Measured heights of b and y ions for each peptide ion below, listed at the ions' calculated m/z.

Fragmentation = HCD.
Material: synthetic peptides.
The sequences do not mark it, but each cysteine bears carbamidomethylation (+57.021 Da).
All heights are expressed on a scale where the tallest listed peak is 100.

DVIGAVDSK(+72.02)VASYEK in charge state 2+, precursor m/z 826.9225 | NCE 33
• 147.113,"3" y1
• 215.103,"8" b2
• 328.187,"9" b3
• 385.208,"1" b4
• 439.219,"100" y3
• 456.245,"1" b5
• 757.373,"2" b8
• 1056.557,"1" b10

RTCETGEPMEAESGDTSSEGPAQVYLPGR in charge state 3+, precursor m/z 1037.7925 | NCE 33
• 175.119,"18" y1
• 232.140,"4" y2
• 329.193,"100" y3
• 442.277,"24" y4
• 500.782,"3" y9^2
• 547.229,"6" b4
• 605.341,"26" y5
• 648.277,"4" b5
• 704.409,"18" y6
• 705.298,"4" b6
• 832.468,"7" y7
• 834.341,"48" b7
• 1000.557,"16" y9
• 1057.579,"28" y10
• 1062.434,"8" b9
• 1186.621,"7" y11
• 1191.477,"15" b10
• 1262.514,"4" b11
• 1273.654,"11" y12
• 1360.686,"7" y13
• 1391.557,"8" b12

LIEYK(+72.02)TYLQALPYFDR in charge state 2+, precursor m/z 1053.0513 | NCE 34
• 175.119,"76" y1
• 227.175,"40" b2
• 290.146,"8" y2
• 356.218,"28" b3
• 437.214,"9" y3
• 600.278,"7" y4
• 697.330,"100" y5
• 810.414,"31" y6
• 881.452,"35" y7
• 1009.510,"36" y8
• 1122.594,"35" y9
• 1285.658,"21" y10
• 1386.705,"29" y11
• 1586.821,"6" y12

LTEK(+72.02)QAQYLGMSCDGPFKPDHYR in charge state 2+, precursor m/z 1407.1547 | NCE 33
• 175.119,"32" y1
• 475.241,"100" y3
• 687.321,"100" y5
• 743.393,"21" b6
• 815.416,"27" y6
• 1116.558,"96" y9

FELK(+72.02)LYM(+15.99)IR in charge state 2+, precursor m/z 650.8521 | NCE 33
• 175.119,"32" y1
• 277.118,"99" b2
• 288.203,"15" y2
• 356.197,"4" y5^2
• 390.202,"12" b3
• 435.238,"17" y3
• 456.255,"7" y6^2
• 512.797,"6" y7^2
• 590.318,"6" b4
• 598.302,"62" y4
• 711.386,"100" y5
• 911.502,"55" y6
• 1024.586,"47" y7
• 1153.629,"7" y8

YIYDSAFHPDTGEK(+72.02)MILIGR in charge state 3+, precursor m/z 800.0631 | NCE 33
• 175.119,"7" y1
• 232.140,"8" y2
• 277.155,"18" b2
• 345.224,"6" y3
• 440.218,"1" b3
• 451.778,"1" y7^2
• 458.309,"11" y4
• 555.245,"1" b4
• 571.393,"8" y5
• 701.374,"7" y12^2
• 702.433,"9" y6
• 769.903,"14" y13^2
• 843.438,"2" y14^2
• 878.956,"2" y15^2
• 902.549,"6" y7
• 922.472,"13" y16^2
• 979.986,"10" y17^2
• 997.441,"1" b8
• 1031.592,"2" y8
• 1061.517,"41" y18^2
• 1088.613,"6" y9
• 1118.059,"4" y19^2
• 1189.661,"16" y10
• 1304.688,"8" y11
• 1401.741,"100" y12
• 1496.633,"1" b13
• 1538.800,"9" y13
• 1685.868,"2" y14

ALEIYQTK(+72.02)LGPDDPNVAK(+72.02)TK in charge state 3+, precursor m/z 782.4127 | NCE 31
• 147.113,"21" y1
• 185.128,"81" b2
• 248.160,"23" y2
• 260.160,"2" y4^2
• 314.171,"63" b3
• 415.243,"50" y7^2
• 427.255,"20" b4
• 448.277,"23" y3
• 472.756,"3" y8^2
• 519.314,"57" y4
• 530.269,"7" y9^2
• 578.796,"36" y10^2
• 590.318,"14" b5
• 607.307,"27" y11^2
• 618.382,"10" y5
• 643.853,"10" b11^2
• 663.849,"2" y12^2
• 718.377,"7" b6
• 732.425,"12" y6
• 763.907,"2" y13^2
• 807.406,"3" b14^2
• 819.425,"16" b7
• 829.478,"100" y7
• 878.460,"2" y15^2
• 944.505,"19" y8
• 949.481,"5" b17^2
• 1016.534,"1" y17^2
• 1019.541,"9" b8
• 1049.539,"5" b18^2
• 1059.532,"8" y9
• 1132.625,"5" b9
• 1137.597,"3" y19^2
• 1156.584,"26" y10
• 1189.646,"6" b10
• 1213.606,"45" y11
• 1286.699,"8" b11
• 1326.690,"13" y12
• 1526.806,"1" y13
• 1897.954,"1" b17

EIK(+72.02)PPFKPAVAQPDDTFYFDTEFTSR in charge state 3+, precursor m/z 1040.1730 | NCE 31
• 175.119,"23" y1
• 243.134,"17" b2
• 363.199,"1" y3
• 443.250,"23" b3
• 510.267,"10" y4
• 583.262,"2" y9^2
• 637.356,"1" b5
• 639.310,"6" y5
• 740.357,"22" y6
• 853.443,"13" b15^2
• 855.384,"13" y7
• 870.873,"16" y14^2
• 1002.453,"11" y8
• 1165.516,"28" y9
• 1312.584,"12" y10
• 1338.635,"100" y23^2
• 1378.773,"12" b12
• 1413.632,"2" y11
• 1528.659,"2" y12
• 1740.739,"3" y14

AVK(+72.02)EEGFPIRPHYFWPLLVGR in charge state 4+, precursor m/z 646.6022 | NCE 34
• 171.113,"13" b2
• 175.119,"18" y1
• 232.140,"4" y2
• 327.719,"17" y6^2
• 331.209,"11" y3
• 371.229,"15" b3
• 444.293,"24" y4
• 557.377,"23" y5
• 654.430,"100" y6
• 717.380,"8" b12^2
• 840.509,"16" y7
• 872.446,"4" b14^2
• 875.999,"37" y14^2
• 949.533,"4" y15^2
• 978.044,"11" y16^2
• 987.577,"5" y8
• 1042.565,"19" y17^2
• 1107.086,"5" y18^2
• 1150.641,"4" y9
• 1384.752,"5" y11

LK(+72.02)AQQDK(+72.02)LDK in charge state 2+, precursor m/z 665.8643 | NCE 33
• 147.113,"7" y1
• 262.140,"10" y2
• 314.207,"33" b2
• 375.224,"6" y3
• 385.245,"12" b3
• 513.303,"2" b4
• 575.340,"12" y4
• 609.322,"9" y9^2
• 641.362,"1" b5
• 690.367,"13" y5
• 756.389,"5" b6
• 818.425,"15" y6
• 946.484,"19" y7
• 956.505,"1" b7
• 1017.521,"100" y8
• 1217.637,"7" y9